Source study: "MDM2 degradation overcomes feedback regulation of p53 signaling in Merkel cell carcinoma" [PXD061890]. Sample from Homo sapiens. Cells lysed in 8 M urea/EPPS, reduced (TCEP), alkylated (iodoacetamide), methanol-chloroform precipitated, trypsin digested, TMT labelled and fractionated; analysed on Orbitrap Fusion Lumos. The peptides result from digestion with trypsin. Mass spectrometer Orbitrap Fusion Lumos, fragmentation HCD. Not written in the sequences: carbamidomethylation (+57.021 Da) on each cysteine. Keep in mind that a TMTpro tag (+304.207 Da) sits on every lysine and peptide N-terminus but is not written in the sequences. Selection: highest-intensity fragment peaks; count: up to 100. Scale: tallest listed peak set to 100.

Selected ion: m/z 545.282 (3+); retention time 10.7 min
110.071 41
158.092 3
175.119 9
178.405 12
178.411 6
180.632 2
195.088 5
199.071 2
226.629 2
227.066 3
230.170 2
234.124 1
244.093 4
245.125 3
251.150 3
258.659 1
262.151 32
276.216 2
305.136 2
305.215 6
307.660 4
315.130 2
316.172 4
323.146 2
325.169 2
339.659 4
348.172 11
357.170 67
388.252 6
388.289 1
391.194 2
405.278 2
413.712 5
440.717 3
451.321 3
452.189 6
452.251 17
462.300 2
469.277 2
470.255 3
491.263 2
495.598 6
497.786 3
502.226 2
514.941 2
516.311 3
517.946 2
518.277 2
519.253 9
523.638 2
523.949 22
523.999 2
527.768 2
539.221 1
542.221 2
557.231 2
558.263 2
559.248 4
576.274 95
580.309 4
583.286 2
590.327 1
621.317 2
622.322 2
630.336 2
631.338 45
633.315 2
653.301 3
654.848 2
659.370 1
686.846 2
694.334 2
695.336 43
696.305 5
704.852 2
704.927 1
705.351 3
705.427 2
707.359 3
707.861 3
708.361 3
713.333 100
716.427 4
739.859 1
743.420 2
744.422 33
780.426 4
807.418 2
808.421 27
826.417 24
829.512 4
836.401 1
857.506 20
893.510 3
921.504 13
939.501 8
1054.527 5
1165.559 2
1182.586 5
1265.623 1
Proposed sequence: M(ox)QDLIHGQESR
Posterior probability: 0.99
PTMs: oxidation on M1
Monoisotopic mass: 1632.8214 Da
Cleavages seen: 10 of 10
Protein: Nuclear receptor-interacting protein 2 (NRIP2, Q9BQI9)
Position in protein: 139-149
Taxon: Homo sapiens
Precursor neutral mass: 1632.824 Da
Residues whose order the peaks leave open: none
Annotation:
y1 175.119
y2 262.151
y3 391.194
y4 519.253
y5 576.274
y6 713.333
y6++ 357.170
y7 826.417
y7++ 413.712
y8 939.501
y8++ 470.255
y9 1054.527
y9++ 527.768
y10 1182.586
b1 452.251
b2 580.309
b3 695.336
b4 808.421
b5 921.504
b8++ 622.322
b9++ 686.846
y1-NH3 158.092
y2-NH3 245.125
y4-NH3 502.226
y5-H2O 558.263
y5-NH3 559.248
y6-NH3 696.305
y10-NH3 1165.559
y10-NH3++ 583.286
b2-CH4SO 516.311
b3-CH4SO 631.338
b4-CH4SO 744.422
b5-CH4SO 857.506
a4 780.426
a5 893.510
parent-CH4SO+++ 523.949
internal HG 195.088
internal QD 244.093
internal IH 251.150
internal GQE 315.130
internal HGQ 323.146
internal HGQE 452.189
immonium H 110.071
whole tag 305.215